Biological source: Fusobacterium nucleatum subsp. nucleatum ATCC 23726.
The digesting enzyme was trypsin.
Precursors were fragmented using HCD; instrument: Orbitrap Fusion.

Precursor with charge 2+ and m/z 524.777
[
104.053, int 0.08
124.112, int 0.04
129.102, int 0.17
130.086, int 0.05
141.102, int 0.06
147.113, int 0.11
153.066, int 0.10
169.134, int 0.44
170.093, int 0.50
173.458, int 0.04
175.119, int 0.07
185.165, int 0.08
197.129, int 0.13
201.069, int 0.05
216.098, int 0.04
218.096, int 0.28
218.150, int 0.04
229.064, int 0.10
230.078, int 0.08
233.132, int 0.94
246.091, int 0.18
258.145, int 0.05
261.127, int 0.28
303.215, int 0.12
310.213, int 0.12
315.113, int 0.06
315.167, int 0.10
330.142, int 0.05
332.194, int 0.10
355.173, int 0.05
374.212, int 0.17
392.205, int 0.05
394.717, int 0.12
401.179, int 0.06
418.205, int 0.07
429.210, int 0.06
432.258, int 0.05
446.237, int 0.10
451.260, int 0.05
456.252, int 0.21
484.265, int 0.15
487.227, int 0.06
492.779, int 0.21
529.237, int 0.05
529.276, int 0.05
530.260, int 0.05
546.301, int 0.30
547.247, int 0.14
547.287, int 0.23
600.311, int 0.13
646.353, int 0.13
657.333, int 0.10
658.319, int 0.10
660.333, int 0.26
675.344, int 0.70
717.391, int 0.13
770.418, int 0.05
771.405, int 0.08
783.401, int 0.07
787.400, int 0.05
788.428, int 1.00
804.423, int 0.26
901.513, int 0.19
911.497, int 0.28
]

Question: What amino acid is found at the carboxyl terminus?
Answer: K, that is, lysine.

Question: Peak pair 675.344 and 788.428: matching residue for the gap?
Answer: The two peaks differ by 113.084; this matches leucine or isoleucine (L/I), residue mass 113.084.

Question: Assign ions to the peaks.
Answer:
104.053	imm M
129.102	y1-H2O
130.086	y1-NH3
147.113	y1
197.129	b2-CH4SO
233.132	a2
261.127	b2
303.215	y2
310.213	b3-CH4SO
374.212	b3
394.717	y6²⁺
432.258	y3
451.260	y7²⁺
492.779	precursor-CH4SO²⁺
529.237	int ENER
529.276	y4-NH3
546.301	y4
657.333	y5-H2O
658.319	y5-NH3
675.344	y5
770.418	y6-H2O
771.405	y6-NH3
788.428	y6
901.513	y7

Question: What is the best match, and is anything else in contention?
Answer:
1. M[Oxidation]LLENERK (prob. 0.99)
Probably co-isolated: NMSAVTNNAK, 2+, precursor 525.26. Ions: y2 218.150, b2 246.091, y3 332.194, y4 446.237, y5 547.287, y6 646.353, y7 717.391, y8 804.423